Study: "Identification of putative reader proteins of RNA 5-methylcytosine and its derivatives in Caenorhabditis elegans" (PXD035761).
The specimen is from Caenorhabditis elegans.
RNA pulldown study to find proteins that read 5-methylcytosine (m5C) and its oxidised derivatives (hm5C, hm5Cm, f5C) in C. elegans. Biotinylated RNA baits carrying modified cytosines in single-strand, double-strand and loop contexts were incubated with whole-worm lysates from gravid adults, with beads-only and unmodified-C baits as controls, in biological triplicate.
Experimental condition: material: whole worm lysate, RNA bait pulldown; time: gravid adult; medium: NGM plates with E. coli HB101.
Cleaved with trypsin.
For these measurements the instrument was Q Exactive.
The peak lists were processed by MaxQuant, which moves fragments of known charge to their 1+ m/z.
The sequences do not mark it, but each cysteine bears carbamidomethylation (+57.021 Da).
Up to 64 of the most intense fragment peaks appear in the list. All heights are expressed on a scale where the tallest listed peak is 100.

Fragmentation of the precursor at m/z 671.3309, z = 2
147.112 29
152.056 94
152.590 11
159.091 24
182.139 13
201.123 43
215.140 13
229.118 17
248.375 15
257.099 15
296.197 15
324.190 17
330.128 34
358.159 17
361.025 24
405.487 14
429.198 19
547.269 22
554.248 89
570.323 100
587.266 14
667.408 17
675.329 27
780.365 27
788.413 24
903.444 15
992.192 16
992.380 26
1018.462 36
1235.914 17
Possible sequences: {"(-17.03)-QLVDDLQAEEAK": 0.99}
Elemental formula: C57H92N14O23; Monoisotopic mass: 1340.6460 Da; Error: +0.9 ppm; Explained intensity: 42%; Bond coverage: 6 of 11; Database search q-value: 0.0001
Ions assigned:
- y1, 147.112
- y5, 547.269
- y6, 675.329
- y7, 788.413
- y8, 903.444
- y9, 1018.462
- b3, 324.190
- b5, 554.248
- y2-NH3, 201.123
- a3, 296.197
- VDD internal, 330.128